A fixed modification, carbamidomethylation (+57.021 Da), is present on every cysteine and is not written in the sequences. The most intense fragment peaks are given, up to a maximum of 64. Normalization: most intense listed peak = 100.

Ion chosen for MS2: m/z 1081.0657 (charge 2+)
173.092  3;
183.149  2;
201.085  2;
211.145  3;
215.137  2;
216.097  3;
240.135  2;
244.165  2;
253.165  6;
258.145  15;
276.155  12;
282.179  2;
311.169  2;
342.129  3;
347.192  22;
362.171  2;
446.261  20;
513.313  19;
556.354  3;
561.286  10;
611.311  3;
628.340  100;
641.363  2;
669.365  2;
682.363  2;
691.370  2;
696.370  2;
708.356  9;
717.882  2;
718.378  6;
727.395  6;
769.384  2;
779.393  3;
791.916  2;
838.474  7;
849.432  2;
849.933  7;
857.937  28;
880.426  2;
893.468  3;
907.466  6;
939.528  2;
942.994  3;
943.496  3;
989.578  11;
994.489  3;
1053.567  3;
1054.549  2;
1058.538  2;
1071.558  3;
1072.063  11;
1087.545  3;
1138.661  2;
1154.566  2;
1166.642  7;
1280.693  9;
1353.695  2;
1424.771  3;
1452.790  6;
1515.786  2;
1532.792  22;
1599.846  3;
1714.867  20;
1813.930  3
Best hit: LRKDDPLTNLNTAFDVAEK picked at isotope +1
Match confidence: 90%
Modifications: none | Formula: C94H154N26O32 | Calculated monoisotopic mass: 2159.1222 Da | Backbone bonds with an ion: 14 of 18 | Protein: Alpha-actinin-1 (ACTN1, P12814) | Position in protein: 196-214 | Organism: Homo sapiens | Residues whose order the peaks leave open: L1-D4, E18-K19
Peak annotations: 173.092 is int(TA); 183.149 is int(PL-CO); 201.085 is int(AE); 211.145 is int(PL); 215.137 is int(LT); 216.097 is int(TN); 253.165 is b(2)-NH3; 258.145 is y(2)-H2O; 276.155 is y(2); 347.192 is y(3); 362.171 is int(FDV); 446.261 is y(4); 513.313 is b(4); 561.286 is y(5); 611.311 is y(11)++; 628.340 is b(5); 682.363 is b(12)-H2O++; 691.370 is b(12)++; 708.356 is y(6); 717.882 is b(13)-H2O++; 718.378 is y(13)++; 779.393 is y(7); 791.916 is b(14)-NH3++; 838.474 is b(7); 849.432 is b(15)-NH3++; 849.933 is b(15)-NH3++ iso1; 857.937 is b(15)++; 880.426 is y(8); 907.466 is b(16)++; 939.528 is b(8); 942.994 is b(17)++; 943.496 is b(17)++ iso1; 994.489 is y(9); 1053.567 is b(9); 1071.558 is p-H2O++; 1072.063 is p-NH3++; 1138.661 is a(10); 1166.642 is b(10); 1280.693 is b(11); 1452.790 is b(13); 1515.786 is y(14)-NH3; 1532.792 is y(14); 1599.846 is b(14); 1714.867 is b(15); 1813.930 is b(16)

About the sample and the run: Biological source: Homo sapiens. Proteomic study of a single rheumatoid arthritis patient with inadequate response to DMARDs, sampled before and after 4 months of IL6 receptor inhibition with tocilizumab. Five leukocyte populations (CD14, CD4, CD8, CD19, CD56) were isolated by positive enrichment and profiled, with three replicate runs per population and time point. Experimental condition: clinical group: rheumatoid arthritis; material: CD4+ T cells; method: LC-MS/MS Q Exactive. Protein digestion was performed with trypsin. The peptide ions were fragmented by HCD.